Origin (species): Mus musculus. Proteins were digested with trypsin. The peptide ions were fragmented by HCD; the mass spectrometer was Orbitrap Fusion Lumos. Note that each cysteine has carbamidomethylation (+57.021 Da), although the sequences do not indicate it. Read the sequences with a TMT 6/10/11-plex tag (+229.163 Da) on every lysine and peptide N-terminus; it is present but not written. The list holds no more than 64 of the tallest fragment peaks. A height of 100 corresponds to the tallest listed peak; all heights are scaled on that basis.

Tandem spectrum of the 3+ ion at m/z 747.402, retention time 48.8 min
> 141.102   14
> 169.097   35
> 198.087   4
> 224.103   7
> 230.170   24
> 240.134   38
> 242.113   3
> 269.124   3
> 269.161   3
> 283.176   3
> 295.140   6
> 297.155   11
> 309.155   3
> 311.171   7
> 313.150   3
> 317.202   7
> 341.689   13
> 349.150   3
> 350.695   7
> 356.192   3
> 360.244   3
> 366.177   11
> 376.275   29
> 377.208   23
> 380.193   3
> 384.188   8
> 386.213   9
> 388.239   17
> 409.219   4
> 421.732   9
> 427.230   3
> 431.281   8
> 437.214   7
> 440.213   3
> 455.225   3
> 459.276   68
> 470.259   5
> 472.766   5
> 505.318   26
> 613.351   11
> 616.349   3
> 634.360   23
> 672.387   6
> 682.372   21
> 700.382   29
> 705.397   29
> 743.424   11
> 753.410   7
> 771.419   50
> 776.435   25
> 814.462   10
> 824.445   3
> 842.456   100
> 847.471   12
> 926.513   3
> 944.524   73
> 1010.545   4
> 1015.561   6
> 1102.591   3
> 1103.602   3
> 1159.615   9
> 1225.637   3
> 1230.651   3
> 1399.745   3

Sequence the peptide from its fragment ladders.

The precursor m/z of 747.402 at charge 3+ translates to a neutral mass of 2239.184 Da.

Stepping through the y ions from the C-terminus, beginning from water plus a proton (19.018):
y1 376.275: +357.257 = K(+229.16)
y2 505.318: +129.043 = E
y3 634.360: +129.042 = E
y4 705.397: +71.037 = A
y5 776.435: +71.038 = A
y6 847.471: +71.036 = A
y7 944.524: +97.053 = P
y8 1015.561: +71.037 = A
y9 1102.591: +87.030 = S
y10 1159.615: +57.024 = G
y11 1230.651: +71.036 = A
What remains between the final y ion and the whole peptide (MH+)? 1009.54 = residues not identified by this step

Start at 1.007 (a proton) and follow the b series from the N-terminus:
b1 317.202: +316.195 = S with the terminal +229.16
b2 388.239: +71.037 = A
b3 459.276: +71.037 = A
b5 613.351: +154.075 = a gap that fits G + P (order open)
b6 700.382: +87.031 = S
b7 771.419: +71.037 = A
b8 842.456: +71.037 = A
b10 1010.545: +168.089 = a gap that fits A + P (order open)
b? 1225.637: +215.092 = a gap that fits N + T, or Q + S (order open)

Reading, N- to C-terminus: SAA[gap 154.075]SAA[gap 168.089]AGSAPAAAEEK (unresolved stretches are given as masses).

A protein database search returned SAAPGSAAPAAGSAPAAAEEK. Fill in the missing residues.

PG accounts for the 154.075 gap (calc. 154.074).
PA accounts for the 168.089 gap (calc. 168.090).
Peptide mass: 2239.185 Da (calculated).

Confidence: 99%
Peak assignments: 141.10 is int AP-CO; 169.10 is int AP; 224.10 is int PGS-H2O; 230.17 is whole tag; 240.13 is int AAP; 242.11 is int PGS; 297.16 is int AAPG; 311.17 is int AAPA; 313.15 is int APGS; 317.20 is b1; 360.24 is a2; 376.28 is y1; 384.19 is int PGSAA; 388.24 is b2; 431.28 is a3; 440.21 is int PAAAE; 455.23 is int PAAGSA; 459.28 is b3; 472.77 is y7^2+; 505.32 is y2; 613.35 is b5; 616.35 is y3-H2O; 634.36 is y3; 672.39 is a6; 682.37 is b6-H2O; 700.38 is b6; 705.40 is y4; 743.42 is a7; 753.41 is b7-H2O; 771.42 is b7; 776.44 is y5; 814.46 is a8; 824.45 is b8-H2O; 842.46 is b8; 847.47 is y6; 926.51 is y7-H2O; 944.52 is y7; 1010.55 is b10; 1015.56 is y8; 1102.59 is y9; 1103.60 is y9 isotope; 1159.62 is y10; 1225.64 is b13; 1230.65 is y11